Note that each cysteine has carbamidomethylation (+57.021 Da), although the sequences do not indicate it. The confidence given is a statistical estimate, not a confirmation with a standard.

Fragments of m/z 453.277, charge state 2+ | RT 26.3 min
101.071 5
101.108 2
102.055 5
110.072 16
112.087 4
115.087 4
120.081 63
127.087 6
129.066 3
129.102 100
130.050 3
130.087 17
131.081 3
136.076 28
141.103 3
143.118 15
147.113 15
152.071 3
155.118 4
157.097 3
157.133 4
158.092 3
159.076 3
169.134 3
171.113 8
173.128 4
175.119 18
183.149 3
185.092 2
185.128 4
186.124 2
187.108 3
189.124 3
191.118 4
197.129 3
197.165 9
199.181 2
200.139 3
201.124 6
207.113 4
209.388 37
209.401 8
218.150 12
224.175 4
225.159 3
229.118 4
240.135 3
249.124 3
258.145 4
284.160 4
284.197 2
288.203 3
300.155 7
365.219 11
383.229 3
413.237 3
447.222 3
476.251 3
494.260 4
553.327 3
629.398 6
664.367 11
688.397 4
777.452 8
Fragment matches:
a1	101.11
E immonium	102.06
F immonium	120.08
y1-H2O	129.10
y1-NH3	130.09
y1	147.11
y2-H2O	200.14
y2-NH3	201.12
y2	218.15
b2-H2O	224.18
b2-NH3	225.16
internal-LAV	284.20
internal-AVE	300.16
y3	365.22
internal-LAVE	413.24
internal-AVEF	447.22
y4-H2O	476.25
y4	494.26
y6	664.37
b6	688.40
y7	777.45
Rank 1: KLAVEFAK (confident)
Modifications: none | Theoretical neutral mass: 904.5382 Da | Bond coverage: 6 of 7 | Neutral mass: 904.539 Da | Order not shown by the fragments: A3-V4

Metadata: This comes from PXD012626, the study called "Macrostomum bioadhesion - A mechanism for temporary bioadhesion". Source species: Macrostomum lignano. Experimental condition: strain: DV1. Proteins were proteolysed with trypsin. Spectra were recorded on Q Exactive using HCD fragmentation.